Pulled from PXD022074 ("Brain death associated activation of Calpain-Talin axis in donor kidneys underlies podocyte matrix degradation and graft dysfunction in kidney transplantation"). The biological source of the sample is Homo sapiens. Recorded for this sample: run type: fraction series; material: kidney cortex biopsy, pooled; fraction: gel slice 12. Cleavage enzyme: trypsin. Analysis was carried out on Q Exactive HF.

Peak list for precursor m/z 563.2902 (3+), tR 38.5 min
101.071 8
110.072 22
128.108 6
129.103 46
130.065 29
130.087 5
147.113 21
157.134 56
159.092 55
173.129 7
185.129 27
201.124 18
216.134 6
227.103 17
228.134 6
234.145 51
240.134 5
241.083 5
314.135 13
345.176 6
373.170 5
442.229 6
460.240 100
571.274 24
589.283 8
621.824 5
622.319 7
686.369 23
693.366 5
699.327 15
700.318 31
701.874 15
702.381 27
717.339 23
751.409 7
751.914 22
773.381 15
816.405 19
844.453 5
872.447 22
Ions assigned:
y1+: 147.11
y2+: 234.15
y4+: 460.24
y5+: 589.28
y6+: 717.34
y7+: 816.41
b2+: 201.12
b6+: 686.37
b7+: 872.45
y1-H2O+: 129.10
y1-NH3+: 130.09
y2-H2O+: 216.13
y3-H2O+: 345.18
y4-H2O+: 442.23
y5-H2O+: 571.27
y6-H2O+: 699.33
y6-NH3+: 700.32
a2+: 173.13
a7+: 844.45
internal-EP: 227.10
internal-VQ: 228.13
internal-PES: 314.14
internal-EKD: 373.17
Imm-Q: 101.07
Imm-W: 159.09
Candidate: VTEKDIWVQEPESK
Estimated confidence: very strong
Mods: none
Chemical formula: C75H118N18O26
Mass error: +1.4 ppm
Intensity explained: 68%
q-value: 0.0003
Protein match: Amine oxidase [flavin-containing] A (MAOA, P21397)
Protein positions: 466-479
Residues whose order the peaks leave open: V1-T2, E3-I6, P11-E12